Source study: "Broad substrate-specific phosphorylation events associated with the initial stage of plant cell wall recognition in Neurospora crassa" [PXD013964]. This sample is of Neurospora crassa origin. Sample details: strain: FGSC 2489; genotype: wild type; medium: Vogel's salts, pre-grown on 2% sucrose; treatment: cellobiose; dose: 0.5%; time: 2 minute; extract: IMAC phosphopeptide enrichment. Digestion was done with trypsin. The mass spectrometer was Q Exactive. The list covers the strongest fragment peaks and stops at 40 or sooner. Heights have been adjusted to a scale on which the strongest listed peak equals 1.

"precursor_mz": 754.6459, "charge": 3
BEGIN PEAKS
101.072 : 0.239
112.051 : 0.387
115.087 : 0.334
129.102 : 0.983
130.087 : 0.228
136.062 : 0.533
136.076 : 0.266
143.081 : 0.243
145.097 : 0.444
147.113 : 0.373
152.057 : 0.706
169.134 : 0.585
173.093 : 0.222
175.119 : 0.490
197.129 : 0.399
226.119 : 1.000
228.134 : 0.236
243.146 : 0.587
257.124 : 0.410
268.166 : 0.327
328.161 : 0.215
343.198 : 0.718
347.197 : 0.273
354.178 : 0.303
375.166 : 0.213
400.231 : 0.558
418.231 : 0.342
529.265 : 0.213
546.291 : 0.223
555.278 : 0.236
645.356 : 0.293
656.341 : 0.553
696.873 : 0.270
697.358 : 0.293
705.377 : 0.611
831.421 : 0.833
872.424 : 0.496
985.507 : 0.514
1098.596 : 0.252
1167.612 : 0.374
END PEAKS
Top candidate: TAPVAVS[Phospho]DNDDS[Phospho]VGEVQAAEK
Match confidence: probable
Modifications: phosphorylation on S7 and phosphorylation on S12
Backbone bonds with an ion: 7 of 20
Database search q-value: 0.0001
From protein: Methionine permease (NCU04942, Q7S3S5)
Protein positions: 15-35
Species: Neurospora crassa
Annotated peaks:
129.10  y1-H2O
831.42  y8
145.10  a2
147.11  y1
418.23  y4
268.17  internal APV
645.36  y6
347.20  y3
101.07  imm. Q
130.09  y1-NH3
546.29  y5
173.09  b2
529.27  y5-NH3